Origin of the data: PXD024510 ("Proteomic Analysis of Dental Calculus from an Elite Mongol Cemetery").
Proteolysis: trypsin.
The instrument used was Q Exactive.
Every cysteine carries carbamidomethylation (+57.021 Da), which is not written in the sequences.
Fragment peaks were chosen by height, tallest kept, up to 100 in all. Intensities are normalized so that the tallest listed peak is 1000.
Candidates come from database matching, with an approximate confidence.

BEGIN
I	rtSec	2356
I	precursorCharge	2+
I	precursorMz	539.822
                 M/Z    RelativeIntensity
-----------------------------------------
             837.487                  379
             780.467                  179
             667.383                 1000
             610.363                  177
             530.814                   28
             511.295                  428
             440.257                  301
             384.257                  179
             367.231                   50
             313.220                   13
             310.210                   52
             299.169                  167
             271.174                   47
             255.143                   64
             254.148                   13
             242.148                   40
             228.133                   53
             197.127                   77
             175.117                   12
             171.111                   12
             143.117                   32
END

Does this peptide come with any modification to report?
No modification to report.

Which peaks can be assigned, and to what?
- y1, 175.117
- y4, 440.257
- y5, 511.295
- y6, 610.363
- y7, 667.383
- y8, 780.467
- y9, 837.487
- b3, 242.148
- b4, 299.169
- y2-NH3, 255.143
- a4, 271.174
- precursor-H2O²⁺, 530.814
- GL-CO internal, 143.117
- GL internal, 171.111
- GLG internal, 228.133

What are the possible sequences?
{"AGLGLGVAPAPR": "confident"}

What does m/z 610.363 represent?
For m/z 610.363, the assignment is y6: the last 6 residues (VAPAPR), charge 1+.